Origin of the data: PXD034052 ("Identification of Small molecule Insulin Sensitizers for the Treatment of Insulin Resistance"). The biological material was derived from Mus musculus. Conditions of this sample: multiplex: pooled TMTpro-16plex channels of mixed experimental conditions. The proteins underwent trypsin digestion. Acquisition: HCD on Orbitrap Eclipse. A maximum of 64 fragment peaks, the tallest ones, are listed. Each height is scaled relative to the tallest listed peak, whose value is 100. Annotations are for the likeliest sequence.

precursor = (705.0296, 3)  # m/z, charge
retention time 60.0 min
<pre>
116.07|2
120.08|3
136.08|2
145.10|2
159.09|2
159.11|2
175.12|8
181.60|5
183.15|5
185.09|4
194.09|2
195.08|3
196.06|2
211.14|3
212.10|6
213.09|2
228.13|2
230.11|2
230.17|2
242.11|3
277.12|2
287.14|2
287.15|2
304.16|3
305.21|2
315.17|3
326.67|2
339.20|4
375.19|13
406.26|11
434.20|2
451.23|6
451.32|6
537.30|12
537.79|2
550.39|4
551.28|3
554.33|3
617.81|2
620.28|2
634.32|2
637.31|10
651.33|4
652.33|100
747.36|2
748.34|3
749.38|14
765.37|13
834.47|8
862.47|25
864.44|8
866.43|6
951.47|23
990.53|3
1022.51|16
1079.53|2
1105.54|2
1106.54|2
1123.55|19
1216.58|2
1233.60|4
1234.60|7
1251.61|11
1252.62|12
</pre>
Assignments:
175.12 → y1 +R
304.16 → y2 +E
451.23 → y3 +F
637.31 → y4 +W
765.37 → y5 +Q
864.44 → y6 +V
951.47 → y7 +S
1022.51 → y8 +A
1123.55 → y9 +T
1251.61 → y10 +Q
406.26 → b1 +[+304.2071]-T
537.30 → b2 +M
652.33 → b3 +D
749.38 → b4 +P
862.47 → b5 +L
990.53 → b6 +Q
287.14 → y2-NH3
434.20 → y3-NH3
620.28 → y4-NH3
747.36 → y5-H2O
748.34 → y5-NH3
1105.54 → y9-H2O
1233.60 → y10-H2O
1234.60 → y10-NH3
634.32 → b3-H2O
834.47 → a5
183.15 → internal-PL-CO
185.09 → internal-DP-CO
211.14 → internal-PL
212.10 → internal-QT-H2O
213.09 → internal-DP
228.13 → internal-VQ
230.11 → internal-QT
277.12 → internal-FE
315.17 → internal-SVQ
339.20 → internal-PLQ
120.08 → F immonium
159.09 → W immonium
305.21 → intact tag
1106.54 → y9-H2O iso1
1252.62 → y10 iso1
Possible peptides:
- [+304.2071]-TMDPLQTASVQWFER: 0.99
Chemical formula: C88[13C]7H146N22[15N]2O28S
Theoretical neutral mass: 2112.0635 Da
Backbone bonds with an ion: 14 of 14
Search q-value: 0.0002
From protein: Adenylosuccinate lyase (Adsl, P54822)
Species: Mus musculus
Cleavage: one end was not made by the enzyme